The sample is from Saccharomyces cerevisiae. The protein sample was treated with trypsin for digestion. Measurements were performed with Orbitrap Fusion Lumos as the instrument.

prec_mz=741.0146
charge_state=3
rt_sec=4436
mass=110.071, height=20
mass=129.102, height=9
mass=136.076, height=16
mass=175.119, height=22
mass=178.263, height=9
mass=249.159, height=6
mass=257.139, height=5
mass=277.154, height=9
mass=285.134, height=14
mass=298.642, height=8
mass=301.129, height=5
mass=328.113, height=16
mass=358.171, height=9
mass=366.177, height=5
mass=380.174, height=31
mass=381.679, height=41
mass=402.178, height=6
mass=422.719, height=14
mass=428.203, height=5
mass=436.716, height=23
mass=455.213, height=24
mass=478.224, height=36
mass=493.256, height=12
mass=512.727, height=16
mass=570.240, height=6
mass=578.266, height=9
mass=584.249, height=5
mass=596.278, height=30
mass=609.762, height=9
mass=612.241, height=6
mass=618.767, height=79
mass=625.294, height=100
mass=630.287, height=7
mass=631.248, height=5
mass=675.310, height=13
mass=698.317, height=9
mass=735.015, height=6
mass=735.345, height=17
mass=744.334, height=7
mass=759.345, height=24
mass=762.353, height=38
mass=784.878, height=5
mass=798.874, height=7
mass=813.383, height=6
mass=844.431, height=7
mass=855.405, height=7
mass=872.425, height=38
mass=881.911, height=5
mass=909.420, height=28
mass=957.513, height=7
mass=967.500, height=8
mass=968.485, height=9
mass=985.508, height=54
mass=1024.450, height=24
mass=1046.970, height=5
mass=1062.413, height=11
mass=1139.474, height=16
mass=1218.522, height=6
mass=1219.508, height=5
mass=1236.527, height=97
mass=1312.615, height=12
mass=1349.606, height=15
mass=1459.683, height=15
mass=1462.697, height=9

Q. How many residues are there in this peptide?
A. Residues: 18.

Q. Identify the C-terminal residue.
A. Residue: arginine (R).

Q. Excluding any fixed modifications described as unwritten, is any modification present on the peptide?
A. No modifications to list.

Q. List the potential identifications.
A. KNDTHYLLPDDFHFSTDR
Probability: 99%

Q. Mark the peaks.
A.
m/z 175.119: y1 +R
m/z 478.224: y4 +STD
m/z 625.294: y5 +F
m/z 762.353: y6 +H
m/z 381.679: y6 2+
m/z 909.420: y7 +F
m/z 455.213: y7 2+
m/z 1024.450: y8 +D
m/z 512.727: y8 2+
m/z 1139.474: y9 +D
m/z 570.240: y9 2+
m/z 1236.527: y10 +P
m/z 618.767: y10 2+
m/z 1349.606: y11 +L
m/z 675.310: y11 2+
m/z 1462.697: y12 +L
m/z 813.383: y13 2+ +Y
m/z 881.911: y14 2+ +H
m/z 1046.970: y17 2+ +NDT
m/z 698.317: y17 3+
m/z 358.171: b3 +KND
m/z 596.278: b5 +TH
m/z 298.642: b5 2+
m/z 759.345: b6 +Y
m/z 380.174: b6 2+
m/z 872.425: b7 +L
m/z 436.716: b7 2+
m/z 985.508: b8 +L
m/z 493.256: b8 2+
m/z 1312.615: b11 +PDD
m/z 1459.683: b12 +F
m/z 798.874: b13 2+ +H
m/z 744.334: y6-H2O
m/z 1218.522: y10-H2O
m/z 1219.508: y10-NH3
m/z 609.762: y10-H2O 2+
m/z 578.266: b5-H2O
m/z 855.405: b7-NH3
m/z 428.203: b7-NH3 2+
m/z 967.500: b8-H2O
m/z 968.485: b8-NH3
m/z 844.431: a7
m/z 957.513: a8
m/z 735.015: precursor-H2O 3+
m/z 735.345: precursor-NH3 3+
m/z 249.159: YL-CO internal
m/z 257.139: FH-CO internal
m/z 277.154: YL internal
m/z 285.134: FH internal
m/z 301.129: HY internal
m/z 328.113: PDD internal
m/z 402.178: THY internal
m/z 612.241: PDDFH internal
m/z 110.071: imm. H
m/z 136.076: imm. Y